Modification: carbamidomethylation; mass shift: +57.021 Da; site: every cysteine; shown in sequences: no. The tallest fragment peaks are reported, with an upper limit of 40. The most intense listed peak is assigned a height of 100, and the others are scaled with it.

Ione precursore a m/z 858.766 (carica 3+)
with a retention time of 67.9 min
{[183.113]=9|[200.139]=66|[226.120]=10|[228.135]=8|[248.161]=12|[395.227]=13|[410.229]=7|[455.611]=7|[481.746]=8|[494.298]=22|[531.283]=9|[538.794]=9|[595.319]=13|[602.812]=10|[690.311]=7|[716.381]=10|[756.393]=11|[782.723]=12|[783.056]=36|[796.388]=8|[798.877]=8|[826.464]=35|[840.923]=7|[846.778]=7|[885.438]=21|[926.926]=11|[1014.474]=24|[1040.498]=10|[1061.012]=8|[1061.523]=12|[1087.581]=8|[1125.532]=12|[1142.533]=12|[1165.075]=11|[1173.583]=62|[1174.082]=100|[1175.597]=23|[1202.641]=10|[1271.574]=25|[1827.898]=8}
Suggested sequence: NLPQHRFPAAGLEQEEFDVFTK at M+1
Chance of being right: 0.90
Other possibilities: none in contention
Modifications: none
Monoisotopic mass: 2572.2710 Da
Share of listed intensity explained: 76%
Cleavages seen: 14 of 21
Annotation:
{[183.113]=9 unassigned|[200.139]=66 a2|[226.120]=10 int(PQ)|[228.135]=8 b2|[248.161]=12 y2|[395.227]=13 y3|[410.229]=7 unassigned|[455.611]=7 unassigned|[481.746]=8 unassigned|[494.298]=22 y4|[531.283]=9 b9++|[538.794]=9 unassigned|[595.319]=13 b11++|[602.812]=10 unassigned|[690.311]=7 unassigned|[716.381]=10 b13++|[756.393]=11 y6|[782.723]=12 y20+++|[783.056]=36 y20+++ iso1|[796.388]=8 unassigned|[798.877]=8 unassigned|[826.464]=35 unassigned|[840.923]=7 y15++|[846.778]=7 unassigned|[885.438]=21 y7|[926.926]=11 unassigned|[1014.474]=24 y8|[1040.498]=10 b18++|[1061.012]=8 y18++|[1061.523]=12 y18++ iso1|[1087.581]=8 unassigned|[1125.532]=12 y9-NH3|[1142.533]=12 y9|[1165.075]=11 y20-NH3++|[1173.583]=62 y20++|[1174.082]=100 y20++ iso1|[1175.597]=23 unassigned|[1202.641]=10 unassigned|[1271.574]=25 y10|[1827.898]=8 y16}

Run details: Taxonomy: Homo sapiens. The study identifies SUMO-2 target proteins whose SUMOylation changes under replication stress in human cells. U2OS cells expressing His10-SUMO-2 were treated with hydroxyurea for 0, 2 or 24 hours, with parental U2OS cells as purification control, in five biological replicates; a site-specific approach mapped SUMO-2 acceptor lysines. Conditions of this sample: strain: U2OS; extract: His10-SUMO-2 conjugate purification (denaturing). The proteins had been digested by trypsin. Frag. method: HCD.